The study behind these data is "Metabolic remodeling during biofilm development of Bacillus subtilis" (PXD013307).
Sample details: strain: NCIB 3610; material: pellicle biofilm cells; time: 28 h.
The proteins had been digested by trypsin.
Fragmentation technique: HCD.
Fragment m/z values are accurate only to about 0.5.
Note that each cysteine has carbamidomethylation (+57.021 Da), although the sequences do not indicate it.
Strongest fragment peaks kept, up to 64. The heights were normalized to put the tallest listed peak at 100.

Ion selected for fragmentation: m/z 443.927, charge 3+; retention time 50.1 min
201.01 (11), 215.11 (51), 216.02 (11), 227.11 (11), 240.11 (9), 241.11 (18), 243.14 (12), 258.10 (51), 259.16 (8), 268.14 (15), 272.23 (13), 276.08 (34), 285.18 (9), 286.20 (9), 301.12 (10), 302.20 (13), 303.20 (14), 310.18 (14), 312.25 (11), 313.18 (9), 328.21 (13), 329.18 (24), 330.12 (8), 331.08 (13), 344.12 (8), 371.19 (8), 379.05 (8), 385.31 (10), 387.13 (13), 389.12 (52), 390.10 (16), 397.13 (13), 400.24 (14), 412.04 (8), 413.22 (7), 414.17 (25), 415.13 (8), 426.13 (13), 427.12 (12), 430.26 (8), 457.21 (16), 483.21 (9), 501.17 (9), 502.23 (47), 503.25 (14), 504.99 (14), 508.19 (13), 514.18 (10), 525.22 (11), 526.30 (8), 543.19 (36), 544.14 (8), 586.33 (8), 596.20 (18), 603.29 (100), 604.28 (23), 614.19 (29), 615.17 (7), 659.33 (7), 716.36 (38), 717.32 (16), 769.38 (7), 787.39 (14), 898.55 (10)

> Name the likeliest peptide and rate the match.
* LTAQEALTLIEK	firm, 99%

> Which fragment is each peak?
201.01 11 unassigned
215.11 51 b2
216.02 11 unassigned
227.11 11 unassigned
240.11 9 unassigned
241.11 18 unassigned
243.14 12 unassigned
258.10 51 a3
259.16 8 unassigned
268.14 15 unassigned
272.23 13 unassigned
276.08 34 y2
285.18 9 unassigned
286.20 9 unassigned
301.12 10 unassigned
302.20 13 unassigned
303.20 14 unassigned
310.18 14 unassigned
312.25 11 unassigned
313.18 9 unassigned
328.21 13 unassigned
329.18 24 unassigned
330.12 8 unassigned
331.08 13 unassigned
344.12 8 unassigned
371.19 8 y3-18
379.05 8 unassigned
385.31 10 unassigned
387.13 13 unassigned
389.12 52 y3
390.10 16 y3+i
397.13 13 b4-17
400.24 14 unassigned
412.04 8 unassigned
413.22 7 unassigned
414.17 25 b4
415.13 8 b4+i
426.13 13 unassigned
427.12 12 unassigned
430.26 8 unassigned
457.21 16 unassigned
483.21 9 unassigned
501.17 9 unassigned
502.23 47 y4
503.25 14 y4+i
504.99 14 unassigned
508.19 13 unassigned
514.18 10 unassigned
525.22 11 b5-18
526.30 8 unassigned
543.19 36 b5
544.14 8 b5+i
586.33 8 unassigned
596.20 18 b6-18
603.29 100 y5
604.28 23 y5+i
614.19 29 b6
615.17 7 b6+i
659.33 7 unassigned
716.36 38 y6
717.32 16 y6+i
769.38 7 y7-18
787.39 14 y7
898.55 10 unassigned

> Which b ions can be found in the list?
b2, b4, b5 and b6.